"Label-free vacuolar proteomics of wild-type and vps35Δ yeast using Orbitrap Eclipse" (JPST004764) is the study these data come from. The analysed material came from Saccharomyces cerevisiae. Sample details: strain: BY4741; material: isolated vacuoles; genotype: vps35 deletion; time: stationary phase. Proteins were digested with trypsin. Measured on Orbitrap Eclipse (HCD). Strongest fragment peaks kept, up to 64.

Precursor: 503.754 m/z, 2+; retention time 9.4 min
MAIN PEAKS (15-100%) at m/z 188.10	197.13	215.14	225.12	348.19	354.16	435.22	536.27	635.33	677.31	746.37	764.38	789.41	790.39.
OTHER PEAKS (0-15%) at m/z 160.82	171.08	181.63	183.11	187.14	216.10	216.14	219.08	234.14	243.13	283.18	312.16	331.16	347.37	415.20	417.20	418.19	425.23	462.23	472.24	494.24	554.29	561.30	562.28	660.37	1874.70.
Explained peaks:
234.14 → y(2)
348.19 → y(3)
435.22 → y(4)
536.27 → y(5)
635.33 → y(6)
764.38 → y(7)
243.13 → b(2)
331.16 → y(3)-NH3
418.19 → y(4)-NH3
746.37 → y(7)-H2O
225.12 → b(2)-H2O
354.16 → b(3)-H2O
554.29 → b(5)-H2O
215.14 → a(2)
Possible identities:
1. EIEVTSNSK (99%)
PTMs: none; Calculated monoisotopic mass: 1005.4979 Da; Share of listed intensity explained: 59%; Bond coverage: 6 of 8; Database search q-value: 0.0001; Taxon: Saccharomyces cerevisiae; Observed mass: 1005.493 Da; Residues the ladder does not order: E1-I2, S8-K9
Likely also present: AM(+15.99)EVVASER, charge 2, m/z 504.24; its peaks: b(2) 219.08, y(4) 462.23, y(5) 561.30, y(6) 660.37, y(7) 789.41